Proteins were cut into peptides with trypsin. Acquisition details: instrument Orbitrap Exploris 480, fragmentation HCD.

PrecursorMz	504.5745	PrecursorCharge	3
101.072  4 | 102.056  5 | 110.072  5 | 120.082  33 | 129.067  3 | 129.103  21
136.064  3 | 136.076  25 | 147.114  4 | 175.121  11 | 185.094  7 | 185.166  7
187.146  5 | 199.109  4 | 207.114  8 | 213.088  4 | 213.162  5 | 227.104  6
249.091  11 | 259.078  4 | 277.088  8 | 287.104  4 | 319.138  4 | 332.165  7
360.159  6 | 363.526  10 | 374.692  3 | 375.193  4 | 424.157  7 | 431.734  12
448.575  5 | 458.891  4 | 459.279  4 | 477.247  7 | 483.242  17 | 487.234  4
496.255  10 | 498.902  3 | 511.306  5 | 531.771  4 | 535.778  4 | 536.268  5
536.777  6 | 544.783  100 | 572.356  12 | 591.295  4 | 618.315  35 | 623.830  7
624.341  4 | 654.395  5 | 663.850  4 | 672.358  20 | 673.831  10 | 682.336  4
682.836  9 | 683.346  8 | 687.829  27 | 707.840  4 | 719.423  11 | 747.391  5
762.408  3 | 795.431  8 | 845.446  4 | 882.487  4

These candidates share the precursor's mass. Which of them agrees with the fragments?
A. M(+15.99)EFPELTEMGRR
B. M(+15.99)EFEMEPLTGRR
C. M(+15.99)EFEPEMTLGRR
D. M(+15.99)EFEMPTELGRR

Answer: A

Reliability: 0.99
Peaks accounted for: 175.121 y1 | 375.193 y6(2+) | 431.734 y7(2+) | 496.255 y8(2+) | 544.783 y9(2+) | 363.526 y9(3+) | 618.315 y10(2+) | 682.836 y11(2+) | 277.088 b2 | 424.157 b3 | 845.446 y7-17 | 535.778 y9-18(2+) | 536.268 y9-17(2+) | 673.831 y11-18(2+) | 213.088 b2-64 | 259.078 b2-18 | 360.159 b3-64 | 249.091 a2 | 483.242 precursor-64(3+) | 498.902 precursor-17(3+) | 199.109 int(PE-28) | 227.104 int(PE) | 102.056 E immonium | 120.082 F immonium